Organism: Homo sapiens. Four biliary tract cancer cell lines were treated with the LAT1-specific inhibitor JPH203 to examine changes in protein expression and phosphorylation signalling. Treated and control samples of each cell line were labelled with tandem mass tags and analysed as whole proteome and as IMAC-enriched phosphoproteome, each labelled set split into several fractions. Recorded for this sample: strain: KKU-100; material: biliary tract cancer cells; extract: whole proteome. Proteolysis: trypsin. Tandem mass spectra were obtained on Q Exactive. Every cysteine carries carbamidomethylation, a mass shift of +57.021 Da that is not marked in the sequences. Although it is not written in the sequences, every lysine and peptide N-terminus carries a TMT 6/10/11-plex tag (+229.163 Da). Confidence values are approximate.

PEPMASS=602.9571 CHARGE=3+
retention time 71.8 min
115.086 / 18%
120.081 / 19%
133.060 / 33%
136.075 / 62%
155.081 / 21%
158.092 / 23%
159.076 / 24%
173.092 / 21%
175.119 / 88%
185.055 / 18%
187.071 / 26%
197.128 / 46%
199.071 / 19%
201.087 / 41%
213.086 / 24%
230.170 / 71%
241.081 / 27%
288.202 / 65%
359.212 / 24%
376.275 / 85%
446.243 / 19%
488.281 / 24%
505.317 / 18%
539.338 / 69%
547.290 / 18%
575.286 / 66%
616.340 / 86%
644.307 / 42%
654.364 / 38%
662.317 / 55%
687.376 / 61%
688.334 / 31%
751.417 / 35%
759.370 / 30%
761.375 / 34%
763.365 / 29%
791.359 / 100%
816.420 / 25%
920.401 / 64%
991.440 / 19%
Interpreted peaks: 158.092: y1-NH3, 173.092: internal-EA-CO, 175.119: y1, 201.087: internal-EA, 230.170: whole tag, 288.202: y2, 359.212: b1, 446.243: b2, 488.281: y4, 547.290: a3, 575.286: b3, 616.340: y6, 644.307: b4-H2O, 662.317: b4, 687.376: y7, 763.365: a5, 791.359: b5, 816.420: y8, 920.401: b6, 991.440: b7
Rank 1: ESESEEAEAGAAELR, very high
Elemental formula: C70[13C]4H120N19[15N]O32 | Theoretical neutral mass: 1805.8482 Da | Bond coverage: 12 of 14 | Source protein: Zinc finger protein 579 (ZNF579, Q8NAF0) | Order not shown by the fragments: G10-A11, A12-E13